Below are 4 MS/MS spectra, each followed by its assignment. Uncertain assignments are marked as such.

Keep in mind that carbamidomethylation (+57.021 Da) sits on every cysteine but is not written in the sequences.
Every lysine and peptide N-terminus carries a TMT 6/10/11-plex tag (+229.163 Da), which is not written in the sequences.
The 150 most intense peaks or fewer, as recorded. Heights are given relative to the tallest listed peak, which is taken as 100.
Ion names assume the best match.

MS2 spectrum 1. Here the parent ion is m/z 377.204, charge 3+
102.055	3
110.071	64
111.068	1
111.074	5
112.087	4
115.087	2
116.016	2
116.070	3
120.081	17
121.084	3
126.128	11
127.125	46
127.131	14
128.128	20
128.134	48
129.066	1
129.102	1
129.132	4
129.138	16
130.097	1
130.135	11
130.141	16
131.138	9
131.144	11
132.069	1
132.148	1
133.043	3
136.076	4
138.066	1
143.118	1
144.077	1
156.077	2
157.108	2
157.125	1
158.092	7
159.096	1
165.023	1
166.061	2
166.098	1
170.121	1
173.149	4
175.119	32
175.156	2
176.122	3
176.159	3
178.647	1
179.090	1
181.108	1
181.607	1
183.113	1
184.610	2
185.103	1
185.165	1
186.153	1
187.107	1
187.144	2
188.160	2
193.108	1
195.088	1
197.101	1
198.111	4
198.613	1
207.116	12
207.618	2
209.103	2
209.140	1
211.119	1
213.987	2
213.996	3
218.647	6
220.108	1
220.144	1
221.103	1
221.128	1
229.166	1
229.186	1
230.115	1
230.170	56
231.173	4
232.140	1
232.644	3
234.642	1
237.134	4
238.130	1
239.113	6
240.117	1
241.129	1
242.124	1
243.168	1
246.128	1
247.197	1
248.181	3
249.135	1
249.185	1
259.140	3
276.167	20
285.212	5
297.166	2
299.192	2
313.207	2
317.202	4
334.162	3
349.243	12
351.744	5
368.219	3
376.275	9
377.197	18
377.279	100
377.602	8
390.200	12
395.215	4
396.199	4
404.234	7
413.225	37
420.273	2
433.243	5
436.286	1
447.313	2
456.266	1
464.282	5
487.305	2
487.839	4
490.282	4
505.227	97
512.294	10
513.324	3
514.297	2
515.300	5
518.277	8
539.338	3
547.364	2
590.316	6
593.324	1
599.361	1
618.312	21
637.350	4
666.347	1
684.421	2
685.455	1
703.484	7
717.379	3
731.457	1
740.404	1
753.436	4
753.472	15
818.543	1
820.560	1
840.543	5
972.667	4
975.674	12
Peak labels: y1 +R at 175.12; y2 +T at 276.17; y3 +H at 413.23; y3++ at 207.12; y4 +V at 512.29; y6 +DL at 740.40; b1 +C at 390.20; b2 +D at 505.23; b3 +L at 618.31; b4 +V at 717.38; y1-H2O at 157.11; y1-NH3 at 158.09; y2-NH3 at 259.14; y3-H2O at 395.22; y3-NH3 at 396.20; y3-H2O++ at 198.11; a3 at 590.32; VH-CO internal at 209.14; HT-CO internal at 211.12; HT-H2O internal at 221.10; VH internal at 237.13; HT internal at 239.11; imm(H) at 110.07; imm(R-NH3) at 112.09; imm(C(cam)) at 133.04; intact tag at 230.17; reporter at 126.13; reporter at 127.13; reporter at 127.13; reporter at 128.13; reporter at 128.13; reporter at 129.13; reporter at 129.14; reporter at 130.14; reporter at 130.14; reporter at 131.14; reporter at 131.14; imm(H) isotope at 111.07; reporter isotope at 132.15; y1-NH3 isotope at 159.10; y1 isotope at 176.12; y3-H2O++ isotope at 198.61; y3++ isotope at 207.62; intact tag isotope at 231.17; HT internal isotope at 240.12
Best hit: CDLVHTR (99%)
Modifications: only the fixed ones; Calculated mass: 1128.5913 Da

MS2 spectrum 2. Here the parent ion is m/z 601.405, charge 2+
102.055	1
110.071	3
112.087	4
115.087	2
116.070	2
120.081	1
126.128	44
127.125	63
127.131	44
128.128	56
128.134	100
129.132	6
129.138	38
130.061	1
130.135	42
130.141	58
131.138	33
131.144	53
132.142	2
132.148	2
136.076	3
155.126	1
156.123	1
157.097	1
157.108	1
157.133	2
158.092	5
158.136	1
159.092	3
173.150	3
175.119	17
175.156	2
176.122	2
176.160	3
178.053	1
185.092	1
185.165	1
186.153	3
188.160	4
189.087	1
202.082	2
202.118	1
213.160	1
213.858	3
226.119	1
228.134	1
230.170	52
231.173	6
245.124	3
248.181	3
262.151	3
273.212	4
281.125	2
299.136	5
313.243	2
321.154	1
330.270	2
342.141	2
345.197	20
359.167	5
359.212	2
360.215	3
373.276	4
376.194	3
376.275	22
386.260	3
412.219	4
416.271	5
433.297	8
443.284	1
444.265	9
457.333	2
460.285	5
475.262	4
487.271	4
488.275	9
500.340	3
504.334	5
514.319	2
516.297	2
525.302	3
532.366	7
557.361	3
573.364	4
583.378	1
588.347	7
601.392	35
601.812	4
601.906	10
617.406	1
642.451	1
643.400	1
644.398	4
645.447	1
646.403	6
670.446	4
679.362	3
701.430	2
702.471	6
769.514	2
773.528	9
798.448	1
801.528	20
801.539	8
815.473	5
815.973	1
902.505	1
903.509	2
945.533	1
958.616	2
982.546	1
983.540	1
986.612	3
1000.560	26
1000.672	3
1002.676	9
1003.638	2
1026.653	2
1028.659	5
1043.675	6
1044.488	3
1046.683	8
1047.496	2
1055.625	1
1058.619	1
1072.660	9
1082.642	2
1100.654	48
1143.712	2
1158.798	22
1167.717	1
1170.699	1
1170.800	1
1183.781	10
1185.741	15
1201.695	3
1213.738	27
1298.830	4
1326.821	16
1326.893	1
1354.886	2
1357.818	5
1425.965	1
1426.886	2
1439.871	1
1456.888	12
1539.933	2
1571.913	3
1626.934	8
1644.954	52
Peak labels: nothing assigned
Best hit: unassigned

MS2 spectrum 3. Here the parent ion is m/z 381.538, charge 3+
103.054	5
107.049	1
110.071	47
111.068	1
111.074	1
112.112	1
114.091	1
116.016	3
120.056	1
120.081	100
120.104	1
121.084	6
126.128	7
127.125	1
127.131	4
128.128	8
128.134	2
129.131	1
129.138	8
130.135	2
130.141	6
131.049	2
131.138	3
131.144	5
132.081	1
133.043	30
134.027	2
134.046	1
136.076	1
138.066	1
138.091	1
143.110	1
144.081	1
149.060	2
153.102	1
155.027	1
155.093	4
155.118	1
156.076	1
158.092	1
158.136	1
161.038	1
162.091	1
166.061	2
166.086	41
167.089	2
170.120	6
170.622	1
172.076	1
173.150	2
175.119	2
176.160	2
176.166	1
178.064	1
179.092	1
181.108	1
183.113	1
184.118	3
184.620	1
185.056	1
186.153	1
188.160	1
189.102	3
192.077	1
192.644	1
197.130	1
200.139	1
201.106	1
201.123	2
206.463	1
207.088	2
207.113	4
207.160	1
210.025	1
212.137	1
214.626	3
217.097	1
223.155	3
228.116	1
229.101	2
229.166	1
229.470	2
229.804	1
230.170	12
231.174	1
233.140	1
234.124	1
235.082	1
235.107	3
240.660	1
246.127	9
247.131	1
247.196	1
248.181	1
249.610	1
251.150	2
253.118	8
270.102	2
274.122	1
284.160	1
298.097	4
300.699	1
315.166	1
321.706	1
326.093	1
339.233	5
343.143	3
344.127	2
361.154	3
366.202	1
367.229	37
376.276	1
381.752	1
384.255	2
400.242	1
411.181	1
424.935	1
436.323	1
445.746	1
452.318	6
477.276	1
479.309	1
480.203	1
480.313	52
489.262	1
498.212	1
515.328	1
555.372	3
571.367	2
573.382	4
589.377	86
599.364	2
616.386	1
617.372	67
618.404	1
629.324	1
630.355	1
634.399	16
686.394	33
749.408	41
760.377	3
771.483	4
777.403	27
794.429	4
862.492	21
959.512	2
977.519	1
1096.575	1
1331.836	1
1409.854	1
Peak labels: y1 +F at 166.09; y2 +S at 253.12; y3 +I at 366.20; b1 +H at 367.23; b1++ at 184.12; b2 +L at 480.31; b2++ at 240.66; b3 +H at 617.37; b4 +C at 777.40; b5++ +I at 445.75; b6 +S at 977.52; b6++ at 489.26; y2-H2O at 235.11; b3-H2O at 599.36; b6-H2O at 959.51; a1 at 339.23; a2 at 452.32; a3 at 589.38; a4 at 749.41; IS-H2O internal at 183.11; IS internal at 201.12; LH-CO internal at 223.16; CI-CO internal at 246.13; LH internal at 251.15; HC-CO internal at 270.10; CI internal at 274.12; HC internal at 298.10; CIS-H2O internal at 343.14; CIS internal at 361.15; LHC internal at 411.18; HCIS internal at 498.21; imm(H) at 110.07; imm(F) at 120.08; imm(C(cam)) at 133.04; intact tag at 230.17; reporter at 126.13; reporter at 127.13; reporter at 127.13; reporter at 128.13; reporter at 128.13; reporter at 129.13; reporter at 129.14; reporter at 130.14; reporter at 130.14; reporter at 131.14; reporter at 131.14; imm(H) isotope at 111.07; imm(F) isotope at 121.08; imm(C(cam)) isotope at 134.05; y1 isotope at 167.09; b1++ isotope at 184.62; intact tag isotope at 231.17; CI-CO internal isotope at 247.13
Best hit: HLHCISF (95%)
Modifications: only the fixed ones; Calculated mass: 1141.5905 Da

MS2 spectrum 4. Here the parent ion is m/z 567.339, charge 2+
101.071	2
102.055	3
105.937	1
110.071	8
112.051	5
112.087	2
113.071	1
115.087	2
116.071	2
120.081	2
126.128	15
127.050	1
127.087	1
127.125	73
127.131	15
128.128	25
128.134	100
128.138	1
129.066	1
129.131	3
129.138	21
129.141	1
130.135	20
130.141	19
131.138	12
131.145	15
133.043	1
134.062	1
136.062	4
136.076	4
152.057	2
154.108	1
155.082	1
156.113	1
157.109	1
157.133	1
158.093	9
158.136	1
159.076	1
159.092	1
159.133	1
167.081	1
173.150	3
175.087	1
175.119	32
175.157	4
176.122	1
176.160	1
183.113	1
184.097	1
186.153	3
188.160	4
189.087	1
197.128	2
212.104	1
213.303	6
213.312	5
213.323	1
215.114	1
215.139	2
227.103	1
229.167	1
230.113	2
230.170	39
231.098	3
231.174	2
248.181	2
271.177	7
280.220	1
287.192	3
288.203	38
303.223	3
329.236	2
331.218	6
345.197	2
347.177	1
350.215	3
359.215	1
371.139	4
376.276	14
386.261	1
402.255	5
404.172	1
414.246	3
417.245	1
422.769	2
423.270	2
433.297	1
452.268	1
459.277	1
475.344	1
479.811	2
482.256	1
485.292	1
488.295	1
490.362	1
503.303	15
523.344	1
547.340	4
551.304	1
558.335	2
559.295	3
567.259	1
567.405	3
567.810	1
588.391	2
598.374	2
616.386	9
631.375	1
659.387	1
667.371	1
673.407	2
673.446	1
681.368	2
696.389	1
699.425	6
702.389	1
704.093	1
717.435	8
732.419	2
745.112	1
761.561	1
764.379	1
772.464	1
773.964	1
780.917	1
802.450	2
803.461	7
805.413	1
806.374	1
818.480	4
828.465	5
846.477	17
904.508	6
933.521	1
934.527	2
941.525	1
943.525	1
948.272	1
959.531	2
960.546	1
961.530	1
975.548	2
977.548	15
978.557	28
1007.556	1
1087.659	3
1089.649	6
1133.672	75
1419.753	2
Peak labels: y1 +R at 175.12; y2 +I at 288.20; y3 +E at 417.25; y5 +IT at 631.38; y6 +T at 732.42; y7 +A at 803.46; b1 +T at 331.22; b2 +A at 402.26; b3 +T at 503.30; b4 +I at 616.39; b5 +T at 717.44; b6 +E at 846.48; y1-H2O at 157.11; y1-NH3 at 158.09; y2-NH3 at 271.18; b3-H2O at 485.29; b4-H2O at 598.37; b5-H2O at 699.43; b6-H2O at 828.47; a1 at 303.22; a4 at 588.39; a6 at 818.48; parent-H2O++ at 558.34; parent at 1133.67; imm(E) at 102.06; imm(R-NH3) at 112.09; intact tag at 230.17; reporter at 126.13; reporter at 127.13; reporter at 127.13; reporter at 128.13; reporter at 128.13; reporter at 128.14; reporter at 129.13; reporter at 129.14; reporter at 129.14; reporter at 130.14; reporter at 130.14; reporter at 131.14; reporter at 131.15; y1 isotope at 176.12; intact tag isotope at 231.17
Best hit: TATITEIR (99%)
Modifications: only the fixed ones; Calculated mass: 1132.6655 Da

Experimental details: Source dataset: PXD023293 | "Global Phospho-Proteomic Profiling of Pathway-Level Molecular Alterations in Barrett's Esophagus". The material is from Homo sapiens. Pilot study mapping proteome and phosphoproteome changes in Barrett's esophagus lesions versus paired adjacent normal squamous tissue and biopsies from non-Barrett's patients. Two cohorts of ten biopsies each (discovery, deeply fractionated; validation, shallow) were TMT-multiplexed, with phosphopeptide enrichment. For digestion, trypsin was used. The data come from Q Exactive HF-X. Where isotope peaks gave a fragment's charge, it was converted to its singly charged m/z.